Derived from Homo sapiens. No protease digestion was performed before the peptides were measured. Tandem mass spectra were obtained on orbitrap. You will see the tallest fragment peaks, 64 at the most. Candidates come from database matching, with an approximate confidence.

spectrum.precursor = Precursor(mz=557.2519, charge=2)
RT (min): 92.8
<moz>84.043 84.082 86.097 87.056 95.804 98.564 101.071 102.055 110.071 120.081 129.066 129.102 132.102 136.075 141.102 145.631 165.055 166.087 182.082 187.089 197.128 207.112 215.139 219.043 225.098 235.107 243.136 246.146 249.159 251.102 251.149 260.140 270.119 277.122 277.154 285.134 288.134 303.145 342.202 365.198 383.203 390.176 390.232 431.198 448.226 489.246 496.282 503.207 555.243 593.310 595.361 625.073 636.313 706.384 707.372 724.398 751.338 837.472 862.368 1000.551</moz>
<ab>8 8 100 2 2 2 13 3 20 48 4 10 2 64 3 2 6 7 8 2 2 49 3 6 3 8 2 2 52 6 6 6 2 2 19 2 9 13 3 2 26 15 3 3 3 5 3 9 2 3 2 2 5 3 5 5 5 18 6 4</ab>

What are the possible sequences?
SFQDFVSHF (0.99)

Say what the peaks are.
  84.04 imm(Q-NH3)
  101.07 imm(Q)
  110.07 imm(H)
  120.08 imm(F)
  166.09 y1
  207.11 a2
  235.11 b2
  285.13 y2-H2O
  303.15 y2
  390.18 y3
  431.20 y7-H2O++
  489.25 y4
  636.31 y5
  751.34 y6
  862.37 y7-NH3

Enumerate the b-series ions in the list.
b2.

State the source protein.
Unconventional myosin-IXa (MYO9A, B2RTY4), residues 957 to 965.

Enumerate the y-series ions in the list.
y1, y2, y3, y4, y5 and y6.

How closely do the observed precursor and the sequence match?
The calculated m/z comes out at 557.2536, for an error of -3.1 ppm.